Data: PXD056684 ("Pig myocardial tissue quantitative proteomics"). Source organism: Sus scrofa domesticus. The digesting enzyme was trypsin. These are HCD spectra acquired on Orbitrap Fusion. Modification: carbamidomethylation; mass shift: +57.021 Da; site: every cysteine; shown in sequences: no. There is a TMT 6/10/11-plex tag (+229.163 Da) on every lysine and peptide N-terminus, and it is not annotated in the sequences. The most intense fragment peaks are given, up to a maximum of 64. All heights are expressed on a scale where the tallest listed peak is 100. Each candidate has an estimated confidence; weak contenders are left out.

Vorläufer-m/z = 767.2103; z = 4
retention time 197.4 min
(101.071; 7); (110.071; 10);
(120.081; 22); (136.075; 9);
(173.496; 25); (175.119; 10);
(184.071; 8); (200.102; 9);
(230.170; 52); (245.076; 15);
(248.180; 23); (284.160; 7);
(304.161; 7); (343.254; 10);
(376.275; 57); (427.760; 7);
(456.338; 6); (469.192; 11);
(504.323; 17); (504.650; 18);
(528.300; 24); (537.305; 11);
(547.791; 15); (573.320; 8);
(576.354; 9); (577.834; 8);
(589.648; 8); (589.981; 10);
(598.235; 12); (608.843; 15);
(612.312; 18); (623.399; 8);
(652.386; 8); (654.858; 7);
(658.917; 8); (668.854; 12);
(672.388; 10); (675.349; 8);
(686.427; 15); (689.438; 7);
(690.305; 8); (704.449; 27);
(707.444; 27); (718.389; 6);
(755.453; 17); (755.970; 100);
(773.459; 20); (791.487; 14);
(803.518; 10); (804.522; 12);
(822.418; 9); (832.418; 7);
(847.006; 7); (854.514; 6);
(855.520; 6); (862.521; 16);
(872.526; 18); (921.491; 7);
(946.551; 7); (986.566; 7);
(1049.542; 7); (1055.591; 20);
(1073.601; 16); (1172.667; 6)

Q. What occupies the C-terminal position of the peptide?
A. Lysine [K].

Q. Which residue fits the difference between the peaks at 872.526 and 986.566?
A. The gap is 114.040, which matches asparagine (N), residue mass 114.043.

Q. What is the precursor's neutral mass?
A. Neutral mass = 4 × (m/z − 1.00728) = 3064.812 Da.

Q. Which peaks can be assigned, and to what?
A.
  376.275 y1 +K
  623.399 y7^2+
  658.917 y8^2+ +A
  707.444 y9^2+ +P
  755.970 y10^2+ +P
  791.487 y11^2+ +A
  855.520 y12^2+ +Q
  343.254 b1 +L
  456.338 b2 +L
  686.427 b4 +TE
  773.459 b5 +S
  872.526 b6 +V
  986.566 b7 +N
  1073.601 b8 +S
  1172.667 b9 +V
  847.006 y12-NH3^2+
  755.453 b5-H2O
  854.514 b6-H2O
  1055.591 b8-H2O
  200.102 int AQ
  101.071 Imm-Q
  230.170 tag ion

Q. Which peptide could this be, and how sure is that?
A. LLTESVNSVIAQAPPAAQEALKK
Confidence: high
Could also be: none